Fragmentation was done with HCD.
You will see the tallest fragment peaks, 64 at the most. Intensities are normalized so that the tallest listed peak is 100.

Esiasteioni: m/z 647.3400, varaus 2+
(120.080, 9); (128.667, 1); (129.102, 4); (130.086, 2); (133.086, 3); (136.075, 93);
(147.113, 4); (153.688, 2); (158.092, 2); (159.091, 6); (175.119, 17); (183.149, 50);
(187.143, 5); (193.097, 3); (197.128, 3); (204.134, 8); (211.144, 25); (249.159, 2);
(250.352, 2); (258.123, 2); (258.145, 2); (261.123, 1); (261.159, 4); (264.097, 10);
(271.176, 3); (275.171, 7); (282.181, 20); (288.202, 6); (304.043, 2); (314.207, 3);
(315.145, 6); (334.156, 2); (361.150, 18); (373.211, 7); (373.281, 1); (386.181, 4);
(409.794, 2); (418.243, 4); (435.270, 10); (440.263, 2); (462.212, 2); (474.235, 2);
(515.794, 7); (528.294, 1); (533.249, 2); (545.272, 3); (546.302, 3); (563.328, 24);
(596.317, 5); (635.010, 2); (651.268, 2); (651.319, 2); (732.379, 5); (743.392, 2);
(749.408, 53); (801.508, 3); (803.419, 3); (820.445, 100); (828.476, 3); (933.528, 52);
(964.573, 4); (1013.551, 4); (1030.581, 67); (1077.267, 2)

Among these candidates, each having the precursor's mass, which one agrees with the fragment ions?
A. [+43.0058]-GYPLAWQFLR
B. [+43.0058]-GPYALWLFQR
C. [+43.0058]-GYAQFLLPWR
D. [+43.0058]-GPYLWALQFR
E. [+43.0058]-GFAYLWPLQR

Option: A; peptide: [+43.0058]-GYPLAWQFLR.

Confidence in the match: 99%
Explained peaks: [(175.119, "y(1)"), (288.202, "y(2)"), (435.270, "y(3)"), (563.328, "y(4)"), (749.408, "y(5)"), (820.445, "y(6)"), (933.528, "y(7)"), (1030.581, "y(8)"), (515.794, "y(8)++"), (264.097, "b(2)"), (361.150, "b(3)"), (474.235, "b(4)"), (545.272, "b(5)"), (158.092, "y(1)-NH3"), (271.176, "y(2)-NH3"), (418.243, "y(3)-NH3"), (546.302, "y(4)-NH3"), (732.379, "y(5)-NH3"), (803.419, "y(6)-NH3"), (1013.551, "y(8)-NH3"), (183.149, "int. PL-CO"), (211.144, "int. PL"), (258.123, "int. AW"), (261.123, "int. YP"), (261.159, "int. FL"), (282.181, "int. PLA"), (315.145, "int. WQ"), (386.181, "int. AWQ"), (462.212, "int. WQF"), (533.249, "int. AWQF"), (596.317, "int. PLAWQ"), (120.080, "imm F"), (136.075, "imm Y"), (159.091, "imm W")]